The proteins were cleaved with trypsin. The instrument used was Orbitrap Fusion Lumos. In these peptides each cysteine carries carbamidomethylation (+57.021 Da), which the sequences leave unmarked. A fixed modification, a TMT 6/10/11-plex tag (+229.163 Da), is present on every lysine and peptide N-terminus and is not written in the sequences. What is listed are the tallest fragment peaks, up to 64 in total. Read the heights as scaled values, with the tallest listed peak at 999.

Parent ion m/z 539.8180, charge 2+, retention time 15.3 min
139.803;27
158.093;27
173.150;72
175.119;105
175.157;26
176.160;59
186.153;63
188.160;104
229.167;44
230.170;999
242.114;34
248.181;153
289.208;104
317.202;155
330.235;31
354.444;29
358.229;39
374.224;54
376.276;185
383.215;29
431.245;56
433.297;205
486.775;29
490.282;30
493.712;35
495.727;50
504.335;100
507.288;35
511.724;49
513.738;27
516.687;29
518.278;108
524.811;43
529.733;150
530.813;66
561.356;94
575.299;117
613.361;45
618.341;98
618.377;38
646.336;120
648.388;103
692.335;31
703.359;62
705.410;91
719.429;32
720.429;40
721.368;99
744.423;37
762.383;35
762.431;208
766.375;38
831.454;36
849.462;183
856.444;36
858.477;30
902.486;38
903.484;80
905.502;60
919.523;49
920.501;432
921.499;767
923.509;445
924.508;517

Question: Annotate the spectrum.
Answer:
376.28: y1
433.30: y2
504.34: y3
561.36: y4
648.39: y5
705.41: y6
762.43: y7
317.20: b1
374.22: b2
431.25: b3
518.28: b4
575.30: b5
646.34: b6
703.36: b7
744.42: y7-H2O
289.21: a1
490.28: a4
618.34: a6
530.81: precursor-H2O^2+
230.17: tag ion

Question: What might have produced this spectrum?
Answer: SGGSGAGK (almost certain, 99%)

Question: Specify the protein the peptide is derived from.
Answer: Prefoldin subunit 2 (Pfdn2, O70591), residues 11 to 18.

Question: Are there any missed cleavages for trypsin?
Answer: No, none.